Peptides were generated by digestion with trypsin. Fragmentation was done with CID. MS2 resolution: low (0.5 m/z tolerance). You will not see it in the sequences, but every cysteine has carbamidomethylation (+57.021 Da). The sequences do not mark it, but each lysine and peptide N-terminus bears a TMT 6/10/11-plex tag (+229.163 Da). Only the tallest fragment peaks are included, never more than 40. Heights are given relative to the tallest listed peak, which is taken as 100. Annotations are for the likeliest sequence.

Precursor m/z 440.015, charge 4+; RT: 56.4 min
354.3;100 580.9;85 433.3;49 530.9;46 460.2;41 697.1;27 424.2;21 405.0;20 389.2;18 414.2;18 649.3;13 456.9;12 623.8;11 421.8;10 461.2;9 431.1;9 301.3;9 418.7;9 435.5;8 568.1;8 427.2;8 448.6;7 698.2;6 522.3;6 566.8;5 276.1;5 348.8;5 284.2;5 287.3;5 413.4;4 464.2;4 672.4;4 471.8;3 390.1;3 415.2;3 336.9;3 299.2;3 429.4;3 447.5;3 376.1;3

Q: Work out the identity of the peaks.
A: 276.1 [y2], 301.3 [b1], 354.3 [y9+++], 389.2 [y3], 390.1 [y3 isotope], 414.2 [b2], 415.2 [b2 isotope], 433.3 [b10+++], 435.5 [precursor-H2O++++], 456.9 [b11+++], 460.2 [y4], 461.2 [y4 isotope], 530.9 [y9++], 568.1 [b4], 580.9 [b9++], 623.8 [y11++], 649.3 [b10++], 672.4 [y12++], 697.1 [b5], 698.2 [b5 isotope]

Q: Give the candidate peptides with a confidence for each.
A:
1) ALPGEPRPLHALTR (confidence 99%)

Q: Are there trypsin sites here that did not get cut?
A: Count: 0.

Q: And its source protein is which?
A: Insulin-like growth factor-binding protein 1 (Igfbp1, P47876), residues 88 to 101.

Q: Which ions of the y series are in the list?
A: y2, y3, y4, y9, y11 and y12.